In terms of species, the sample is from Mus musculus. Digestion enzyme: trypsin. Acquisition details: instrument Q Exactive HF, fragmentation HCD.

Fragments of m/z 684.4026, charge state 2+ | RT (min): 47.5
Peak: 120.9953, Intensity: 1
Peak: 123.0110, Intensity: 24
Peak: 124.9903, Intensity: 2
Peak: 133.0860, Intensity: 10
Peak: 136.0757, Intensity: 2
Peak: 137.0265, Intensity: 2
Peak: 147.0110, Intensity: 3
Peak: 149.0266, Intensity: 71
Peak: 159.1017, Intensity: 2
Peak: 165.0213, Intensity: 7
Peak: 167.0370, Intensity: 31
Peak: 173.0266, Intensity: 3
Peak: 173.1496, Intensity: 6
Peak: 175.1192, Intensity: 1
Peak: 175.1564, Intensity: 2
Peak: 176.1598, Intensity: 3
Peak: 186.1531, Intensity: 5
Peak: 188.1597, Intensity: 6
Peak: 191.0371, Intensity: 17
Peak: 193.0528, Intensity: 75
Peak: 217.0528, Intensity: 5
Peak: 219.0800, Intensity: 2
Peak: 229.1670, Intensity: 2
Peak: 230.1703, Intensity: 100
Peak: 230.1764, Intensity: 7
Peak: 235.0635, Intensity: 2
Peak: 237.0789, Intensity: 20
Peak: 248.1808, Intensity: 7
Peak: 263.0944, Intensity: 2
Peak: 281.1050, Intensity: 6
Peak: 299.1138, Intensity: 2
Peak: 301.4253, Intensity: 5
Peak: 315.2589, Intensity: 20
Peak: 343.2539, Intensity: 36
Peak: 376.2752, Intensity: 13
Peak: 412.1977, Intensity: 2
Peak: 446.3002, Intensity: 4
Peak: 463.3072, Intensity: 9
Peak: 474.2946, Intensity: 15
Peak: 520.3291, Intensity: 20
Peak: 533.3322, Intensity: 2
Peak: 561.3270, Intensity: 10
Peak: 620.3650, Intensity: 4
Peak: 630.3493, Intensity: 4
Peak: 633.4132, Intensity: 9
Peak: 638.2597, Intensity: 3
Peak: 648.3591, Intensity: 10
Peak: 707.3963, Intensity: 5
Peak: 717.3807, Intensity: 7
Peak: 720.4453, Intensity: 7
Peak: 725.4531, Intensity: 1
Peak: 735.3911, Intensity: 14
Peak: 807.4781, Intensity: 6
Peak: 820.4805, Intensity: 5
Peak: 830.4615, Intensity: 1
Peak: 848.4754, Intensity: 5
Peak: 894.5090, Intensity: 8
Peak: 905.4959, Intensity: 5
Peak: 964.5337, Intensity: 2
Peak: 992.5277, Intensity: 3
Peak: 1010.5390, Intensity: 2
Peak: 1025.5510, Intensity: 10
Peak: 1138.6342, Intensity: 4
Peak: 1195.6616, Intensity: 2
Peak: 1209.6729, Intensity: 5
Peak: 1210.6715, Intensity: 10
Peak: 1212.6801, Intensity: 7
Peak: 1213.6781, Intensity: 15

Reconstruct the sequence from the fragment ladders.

The 2+ precursor at m/z 684.4026 corresponds to a neutral mass of 1366.791 Da.

y ladder from the C-terminus, baseline water + proton = 19.018:
y1 376.2752: +357.2574 = K(+229.16)
y2 463.3072: +87.0320 = S
y3 520.3291: +57.0219 = G
y4 633.4132: +113.0841 = L/I
y5 720.4453: +87.0321 = S
y6 807.4781: +87.0328 = S
y7 894.5090: +87.0309 = S
y8 1025.5510: +131.0420 = M
Difference between MH+ and the last y ion: 342.25 = L/I with the terminal +229.16

Start at 1.007 (a proton) and follow the b series from the N-terminus:
b1 343.2539: +342.2466 = L/I with the terminal +229.16
b2 474.2946: +131.0407 = M
b3 561.3270: +87.0324 = S
b4 648.3591: +87.0321 = S
b5 735.3911: +87.0320 = S
b6 848.4754: +113.0843 = L/I
b7 905.4959: +57.0205 = G
b8 992.5277: +87.0318 = S
The gap from the last b ion to the whole peptide (MH+, less water) is 357.26, which corresponds to K(+229.16)

The peptide that matches is (+229.16)-LMSSSLGSK(+229.16), with a calculated mass of 1366.790 Da. The masses do not tell L from I, so that choice is not read from the ladders.

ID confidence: near certain, 99%
Assignments: 230.1703 [cleaved tag], 315.2589 [a(1)], 343.2539 [b(1)], 376.2752 [y(1)], 446.3002 [a(2)], 463.3072 [y(2)], 474.2946 [b(2)], 520.3291 [y(3)], 533.3322 [a(3)], 561.3270 [b(3)], 620.3650 [a(4)], 630.3493 [b(4)-H2O], 633.4132 [y(4)], 648.3591 [b(4)], 707.3963 [a(5)], 717.3807 [b(5)-H2O], 720.4453 [y(5)], 735.3911 [b(5)], 807.4781 [y(6)], 820.4805 [a(6)], 830.4615 [b(6)-H2O], 848.4754 [b(6)], 894.5090 [y(7)], 905.4959 [b(7)], 964.5337 [a(8)], 992.5277 [b(8)], 1025.5510 [y(8)]